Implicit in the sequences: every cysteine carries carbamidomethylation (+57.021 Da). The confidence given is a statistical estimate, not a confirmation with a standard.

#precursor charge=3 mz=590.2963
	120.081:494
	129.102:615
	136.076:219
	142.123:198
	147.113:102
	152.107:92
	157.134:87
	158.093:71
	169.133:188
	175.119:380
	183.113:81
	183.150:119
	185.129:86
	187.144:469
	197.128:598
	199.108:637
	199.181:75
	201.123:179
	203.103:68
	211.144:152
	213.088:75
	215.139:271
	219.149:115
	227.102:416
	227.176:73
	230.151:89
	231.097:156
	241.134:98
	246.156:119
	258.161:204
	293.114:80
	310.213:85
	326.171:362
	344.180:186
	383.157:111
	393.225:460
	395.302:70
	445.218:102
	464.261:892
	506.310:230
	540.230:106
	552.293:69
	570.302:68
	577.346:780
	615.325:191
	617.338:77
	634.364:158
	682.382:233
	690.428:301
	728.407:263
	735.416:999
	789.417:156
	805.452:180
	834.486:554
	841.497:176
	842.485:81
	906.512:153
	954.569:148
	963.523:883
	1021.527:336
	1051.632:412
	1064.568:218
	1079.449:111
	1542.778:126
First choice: PEYETKDTDILAAFR, 99%
Modifications: none
Chemical formula: C79H121N19O27
Calculated mass: 1767.8679 Da
Mass error: -0.5 ppm
Backbone bonds with an ion: 9 of 14
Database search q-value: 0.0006
Measured neutral mass: 1767.867 Da
Termini: one end was not made by the enzyme
Peak labels: 175.119 -> y1; 393.225 -> y3; 464.261 -> y4; 577.346 -> y5; 690.428 -> y6; 805.452 -> y7; 906.512 -> y8; 1021.527 -> y9; 1542.778 -> y13; 227.102 -> b2; 1079.449 -> b9; 540.230 -> b9²⁺; 158.093 -> y1-NH3; 199.108 -> a2; 120.081 -> F immonium; 136.076 -> Y immonium

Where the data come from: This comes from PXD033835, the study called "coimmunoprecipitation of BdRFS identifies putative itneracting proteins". Sample source (organism): Brachypodium distachyon. Sample details: material: leaf; health: healthy; extract: co-immunoprecipitation eluate, in-gel trypsin digest. The digesting enzyme was trypsin. Measurements were performed with Q Exactive HF as the instrument. These are deconvoluted peaks, so an ion of higher charge, the precursor included, can appear at its 1+ m/z.